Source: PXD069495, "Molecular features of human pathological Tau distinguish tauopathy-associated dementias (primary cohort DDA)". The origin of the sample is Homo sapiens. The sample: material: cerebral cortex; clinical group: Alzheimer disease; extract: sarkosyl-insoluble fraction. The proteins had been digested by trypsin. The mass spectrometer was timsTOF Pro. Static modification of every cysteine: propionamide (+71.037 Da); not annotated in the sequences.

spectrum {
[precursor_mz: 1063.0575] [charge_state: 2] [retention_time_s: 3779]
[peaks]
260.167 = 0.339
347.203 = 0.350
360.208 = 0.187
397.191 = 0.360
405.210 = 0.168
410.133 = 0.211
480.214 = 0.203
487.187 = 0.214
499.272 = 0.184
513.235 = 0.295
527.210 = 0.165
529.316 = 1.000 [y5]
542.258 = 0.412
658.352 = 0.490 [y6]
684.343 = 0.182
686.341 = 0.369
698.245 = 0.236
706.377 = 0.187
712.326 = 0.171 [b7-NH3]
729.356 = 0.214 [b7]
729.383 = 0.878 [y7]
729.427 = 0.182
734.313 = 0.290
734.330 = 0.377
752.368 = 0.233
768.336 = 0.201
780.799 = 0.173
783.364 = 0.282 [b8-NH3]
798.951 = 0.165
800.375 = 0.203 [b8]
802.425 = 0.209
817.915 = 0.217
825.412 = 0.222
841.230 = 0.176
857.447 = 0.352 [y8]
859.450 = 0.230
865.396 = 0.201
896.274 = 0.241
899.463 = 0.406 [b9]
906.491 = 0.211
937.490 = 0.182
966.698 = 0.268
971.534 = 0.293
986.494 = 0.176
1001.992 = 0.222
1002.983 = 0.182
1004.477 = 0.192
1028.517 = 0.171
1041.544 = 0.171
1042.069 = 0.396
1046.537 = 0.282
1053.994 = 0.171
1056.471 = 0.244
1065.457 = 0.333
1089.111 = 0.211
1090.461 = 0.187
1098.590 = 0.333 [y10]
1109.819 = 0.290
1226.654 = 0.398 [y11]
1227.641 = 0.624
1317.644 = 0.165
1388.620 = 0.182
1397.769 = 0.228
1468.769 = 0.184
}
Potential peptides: {"DVTRGQ[Deamidated]AAVQQLQAEGLSPR": "60%", "DVTR[Deamidated]GQAAVQQLQAEGLSPR": "5%"}